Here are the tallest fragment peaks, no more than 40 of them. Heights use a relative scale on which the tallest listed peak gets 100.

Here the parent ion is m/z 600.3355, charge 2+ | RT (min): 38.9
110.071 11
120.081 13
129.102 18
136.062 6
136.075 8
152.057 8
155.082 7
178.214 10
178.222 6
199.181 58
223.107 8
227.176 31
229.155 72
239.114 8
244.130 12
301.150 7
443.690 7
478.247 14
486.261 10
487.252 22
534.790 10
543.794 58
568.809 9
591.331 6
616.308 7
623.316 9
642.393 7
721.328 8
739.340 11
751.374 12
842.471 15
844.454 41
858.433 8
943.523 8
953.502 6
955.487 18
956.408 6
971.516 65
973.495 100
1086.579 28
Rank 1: ILESDRKEPL
Estimated probability: 99%
Formula: C52H90N14O18
Theoretical neutral mass: 1198.6558 Da
Explained intensity: 74%
Bond coverage: 7 of 9
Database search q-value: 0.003
Taxon: Homo sapiens
Fragment assignments: {"y2": 229.155, "y5": 642.393, "y7": 844.454, "y8": 973.495, "y8++": 487.252, "y9": 1086.579, "y9++": 543.794, "b2": 227.176, "b7": 842.471, "b8": 971.516, "b8++": 486.261, "b9++": 534.790, "y8-H2O": 955.487, "y8-H2O++": 478.247, "b8-H2O": 953.502, "a2": 199.181, "a8": 943.523, "parent-H2O++": 591.331}

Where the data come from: Sample species: Homo sapiens. Conditions of this sample: extract: HLA-I bound peptides (immunoprecipitation). No protease step here; the peptides were measured undigested. Instrument and fragmentation method: Orbitrap Fusion Lumos, HCD.